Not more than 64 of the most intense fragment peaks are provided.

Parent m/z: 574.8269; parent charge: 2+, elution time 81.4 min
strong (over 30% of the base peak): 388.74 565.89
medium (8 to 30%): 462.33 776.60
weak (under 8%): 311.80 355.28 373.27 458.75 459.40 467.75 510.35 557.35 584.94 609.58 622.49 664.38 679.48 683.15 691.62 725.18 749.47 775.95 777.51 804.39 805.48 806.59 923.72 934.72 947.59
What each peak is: 565.89 = prec-H2O(2+); 388.74 = y8(2+); 462.33 = y9(2+); 776.60 = y8; 622.49 = y6; 510.35 = b5-NH3; 679.48 = y7
ID: QPFPGPGLGIR[Label:13C(6)15N(4)]
How sure: high
Mods: a heavy SILAC label on R11 | Precursor mass error: +1.3 ppm | Intensity explained: 80% | Cleavages seen: 4 of 10 | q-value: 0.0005 | Protein match: GMP synthase [glutamine-hydrolyzing] (guaA, A6QE71) | Organism: Staphylococcus aureus | Observed mass: 1147.639 Da | Stretches of unproven order: Q1-P2, P6-R11

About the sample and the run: Organism(s): Staphylococcus aureus subsp. aureus str. Newman. Peptides were generated by digestion with trypsin. The peptide ions were fragmented by CID. MS2 resolution: low (0.5 m/z tolerance).